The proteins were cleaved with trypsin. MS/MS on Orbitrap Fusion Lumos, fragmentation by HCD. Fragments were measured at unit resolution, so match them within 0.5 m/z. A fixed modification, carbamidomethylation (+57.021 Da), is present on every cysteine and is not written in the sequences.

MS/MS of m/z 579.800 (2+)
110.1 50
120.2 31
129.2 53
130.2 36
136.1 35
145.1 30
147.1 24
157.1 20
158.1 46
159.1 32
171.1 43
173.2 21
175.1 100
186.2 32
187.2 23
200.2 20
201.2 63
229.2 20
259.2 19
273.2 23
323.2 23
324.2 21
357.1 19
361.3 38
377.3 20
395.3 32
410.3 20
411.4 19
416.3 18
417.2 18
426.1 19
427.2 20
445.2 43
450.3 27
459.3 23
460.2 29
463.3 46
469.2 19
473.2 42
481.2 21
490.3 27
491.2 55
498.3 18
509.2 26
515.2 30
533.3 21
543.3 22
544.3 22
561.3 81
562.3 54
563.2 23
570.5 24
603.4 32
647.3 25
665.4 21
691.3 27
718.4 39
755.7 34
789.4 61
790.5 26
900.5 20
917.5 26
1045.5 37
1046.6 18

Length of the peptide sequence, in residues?
Peptide length = 10 residues.

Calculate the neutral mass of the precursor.
By the relation M = (m/z − 1.00728) × 2, M is 1157.585 Da.

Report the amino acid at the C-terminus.
Arginine, symbol R.

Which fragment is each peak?
157.1: y1-H2O
171.1: b2
175.1: y1
361.3: y2
395.3: y6^2+
459.3: y7^2+
490.3: y3
603.4: y4
718.4: y5
789.4: y6
790.5: y6 isotope
900.5: y7-NH3
917.5: y7
1045.5: y9
1046.6: y9 isotope

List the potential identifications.
LGAQADLEWR (very high, 99%)

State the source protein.
Uncharacterized protein (Tb05.3C6.60, Q582F0), residues 347 to 356.

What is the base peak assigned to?
Assignment for m/z 175.1: y1, i.e. the last residue (R), charge 1+.